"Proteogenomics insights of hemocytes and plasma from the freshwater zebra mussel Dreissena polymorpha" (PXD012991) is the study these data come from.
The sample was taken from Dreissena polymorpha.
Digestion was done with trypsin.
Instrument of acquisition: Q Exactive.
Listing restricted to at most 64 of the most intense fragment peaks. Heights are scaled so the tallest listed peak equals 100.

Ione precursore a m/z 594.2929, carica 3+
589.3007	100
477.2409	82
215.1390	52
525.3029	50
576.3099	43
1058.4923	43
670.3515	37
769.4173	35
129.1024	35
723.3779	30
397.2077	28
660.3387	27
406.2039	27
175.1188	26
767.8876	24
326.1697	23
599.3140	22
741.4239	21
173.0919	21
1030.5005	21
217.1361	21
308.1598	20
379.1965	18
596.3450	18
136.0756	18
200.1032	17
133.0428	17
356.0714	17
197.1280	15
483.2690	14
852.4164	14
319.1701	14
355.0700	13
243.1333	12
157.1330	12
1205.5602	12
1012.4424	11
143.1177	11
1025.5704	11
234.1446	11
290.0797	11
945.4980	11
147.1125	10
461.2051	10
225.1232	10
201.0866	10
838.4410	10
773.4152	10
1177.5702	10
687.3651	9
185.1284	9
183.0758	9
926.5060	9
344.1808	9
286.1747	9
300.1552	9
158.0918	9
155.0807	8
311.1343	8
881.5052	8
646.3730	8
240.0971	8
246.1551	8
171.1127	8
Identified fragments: y5 477.2409; y6 576.3099; b9 1058.4923; b6 670.3515; b7 769.4173; y7 723.3779; y4 406.2039; y1 175.1188; b5 599.3140; a7 741.4239; a2 173.0919; a9 1030.5005; Imm-C(cam) 133.0428; y8 852.4164; y3 319.1701; b10 1205.5602; y9 1012.4424; b2 201.0866; a10 1177.5702; b2-H2O 183.0758; internal EAV 300.1552; y1-NH3 158.0918
Rank 1: AERLEAVC[Carbamidomethyl]EFVASGSR
ID confidence: secure
Modifications: carbamidomethylation on C8; Formula: C74H121N23O26S; Calculated mass: 1779.8574 Da; Mass error: -0.3 ppm; Intensity explained: 41%; Backbone bonds with an ion: 11 of 15; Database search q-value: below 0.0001; Neutral mass: 1779.857 Da; Order not fixed by the main ion series: A1-E2, R3-E5, G14-S15